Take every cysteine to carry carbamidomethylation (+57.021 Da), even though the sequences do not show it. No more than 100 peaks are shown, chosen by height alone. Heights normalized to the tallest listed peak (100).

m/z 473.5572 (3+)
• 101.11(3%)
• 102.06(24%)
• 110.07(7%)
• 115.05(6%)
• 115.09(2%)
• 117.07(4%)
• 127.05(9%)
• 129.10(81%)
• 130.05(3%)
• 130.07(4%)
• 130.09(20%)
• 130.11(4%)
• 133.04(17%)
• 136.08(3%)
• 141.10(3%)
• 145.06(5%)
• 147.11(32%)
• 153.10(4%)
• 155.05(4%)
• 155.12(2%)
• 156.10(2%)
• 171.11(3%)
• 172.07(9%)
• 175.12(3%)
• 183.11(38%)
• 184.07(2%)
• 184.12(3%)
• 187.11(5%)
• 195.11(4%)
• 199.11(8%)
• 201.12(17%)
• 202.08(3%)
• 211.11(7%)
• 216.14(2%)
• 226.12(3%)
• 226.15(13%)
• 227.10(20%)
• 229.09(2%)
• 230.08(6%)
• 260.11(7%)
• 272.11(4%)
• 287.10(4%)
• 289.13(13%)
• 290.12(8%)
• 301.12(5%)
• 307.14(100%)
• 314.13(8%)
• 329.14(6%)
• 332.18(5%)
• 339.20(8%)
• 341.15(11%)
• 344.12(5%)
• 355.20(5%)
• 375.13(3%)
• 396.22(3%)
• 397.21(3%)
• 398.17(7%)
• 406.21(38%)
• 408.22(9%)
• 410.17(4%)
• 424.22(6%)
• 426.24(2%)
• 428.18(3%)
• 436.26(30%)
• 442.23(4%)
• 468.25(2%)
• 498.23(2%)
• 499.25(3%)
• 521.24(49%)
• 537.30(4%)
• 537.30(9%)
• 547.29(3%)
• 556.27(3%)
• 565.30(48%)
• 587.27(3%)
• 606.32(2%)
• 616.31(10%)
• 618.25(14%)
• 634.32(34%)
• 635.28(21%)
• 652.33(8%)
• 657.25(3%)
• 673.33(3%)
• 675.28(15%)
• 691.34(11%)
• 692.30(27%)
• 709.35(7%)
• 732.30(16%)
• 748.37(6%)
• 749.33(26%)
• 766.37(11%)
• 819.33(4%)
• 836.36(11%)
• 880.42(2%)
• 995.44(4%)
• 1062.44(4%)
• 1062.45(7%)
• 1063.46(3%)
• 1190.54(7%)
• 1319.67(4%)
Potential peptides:
1) EVKPESGGNDVCK: 99%
Elemental formula: C57H95N17O23S
Precursor error: -0.7 ppm
Explained intensity: 76%
Cleavages seen: 10 of 12
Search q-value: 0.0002
Neutral mass: 1417.650 Da
Stretches of unproven order: E1-V2, P4-E5
Interpreted peaks: 101.11 [immonium K]; 102.06 [a1+]; 115.05 [int. GG]; 117.07 [int. SG-CO]; 127.05 [int. SG-H2O]; 129.10 [y1-H2O+]; 130.09 [y1-NH3+]; 133.04 [immonium C(cam)]; 145.06 [int. SG]; 147.11 [y1+]; 172.07 [int. GN]; 184.07 [int. SGG-H2O]; 199.11 [int. PE-CO]; 201.12 [a2+]; 202.08 [int. SGG]; 211.11 [b2-H2O+]; 226.15 [int. KP]; 227.10 [int. PE]; 229.09 [int. GGN]; 230.08 [int. ND]; 260.11 [int. VC]; 287.10 [int. GND]; 289.13 [y2-H2O+]; 290.12 [y2-NH3+]; 307.14 [y2+]; 314.13 [int. PES]; 329.14 [int. NDV]; 339.20 [b3-H2O+]; 344.12 [int. GGND]; 355.20 [int. KPE]; 375.13 [int. DVC]; 406.21 [y3+]; 410.17 [y8-NH3++]; 428.18 [int. PESGG]; 436.26 [b4-H2O+]; 442.23 [int. KPES]; 498.23 [b10-H2O++]; 521.24 [y4+]; 565.30 [b5-H2O+]; 587.27 [y11-NH3++]; 618.25 [y5-NH3+]; 635.28 [y5+]; 652.33 [b6-H2O+]; 675.28 [y6-NH3+]; 692.30 [y6+]; 709.35 [b7-H2O+]; 732.30 [y7-NH3+]; 749.33 [y7+]; 766.37 [b8-H2O+]; 819.33 [y8-NH3+]; 836.36 [y8+]; 880.42 [b9-H2O+]; 995.44 [b10-H2O+]; 1062.45 [y10+]; 1063.46 [y10+ iso1]; 1190.54 [y11+]

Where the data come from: The sample derives from Trypanosoma brucei. Recorded for this sample: material: cells; time: bloodstream form. Peptides were generated by digestion with trypsin. The data come from Q Exactive. Where isotope peaks gave a fragment's charge, it was converted to its singly charged m/z.